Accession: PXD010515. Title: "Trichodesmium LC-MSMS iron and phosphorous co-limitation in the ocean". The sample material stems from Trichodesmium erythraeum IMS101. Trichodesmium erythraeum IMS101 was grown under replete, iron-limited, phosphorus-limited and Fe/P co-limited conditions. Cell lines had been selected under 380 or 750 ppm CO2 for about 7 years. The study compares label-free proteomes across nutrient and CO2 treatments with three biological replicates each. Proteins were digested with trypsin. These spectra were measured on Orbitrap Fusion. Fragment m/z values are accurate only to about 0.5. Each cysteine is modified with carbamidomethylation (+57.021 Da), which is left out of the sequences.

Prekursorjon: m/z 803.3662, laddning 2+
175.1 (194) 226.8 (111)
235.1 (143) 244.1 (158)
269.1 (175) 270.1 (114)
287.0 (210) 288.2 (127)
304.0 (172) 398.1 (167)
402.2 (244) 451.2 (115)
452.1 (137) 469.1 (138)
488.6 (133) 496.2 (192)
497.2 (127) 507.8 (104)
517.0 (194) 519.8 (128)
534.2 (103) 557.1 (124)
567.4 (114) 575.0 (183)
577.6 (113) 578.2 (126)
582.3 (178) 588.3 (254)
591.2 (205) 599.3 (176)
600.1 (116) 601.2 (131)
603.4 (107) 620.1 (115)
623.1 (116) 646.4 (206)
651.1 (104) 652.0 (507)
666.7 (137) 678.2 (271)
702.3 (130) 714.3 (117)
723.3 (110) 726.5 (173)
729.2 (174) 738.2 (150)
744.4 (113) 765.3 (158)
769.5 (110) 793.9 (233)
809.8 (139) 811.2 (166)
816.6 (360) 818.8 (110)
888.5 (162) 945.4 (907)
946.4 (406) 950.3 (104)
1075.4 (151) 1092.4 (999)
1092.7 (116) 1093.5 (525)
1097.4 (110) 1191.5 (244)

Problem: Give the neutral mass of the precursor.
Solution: Subtract 1.00728 from the m/z and multiply the result by 2: 1604.718 Da.

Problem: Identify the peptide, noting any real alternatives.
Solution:
1. GNDQVFGGENADNLR (confidence 0.99)

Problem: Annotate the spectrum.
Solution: y1 = 175.1, y3 = 402.2, y5 = 588.3, y6 = 702.3, y8 = 888.5, y9 = 945.4, y10 = 1092.4, y11 = 1191.5, b3 = 287.0, y10-NH3 = 1075.4, b3-H2O = 269.1, b4-NH3 = 398.1, b5-H2O = 496.2, y9 13C = 946.4

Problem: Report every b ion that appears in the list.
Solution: b3.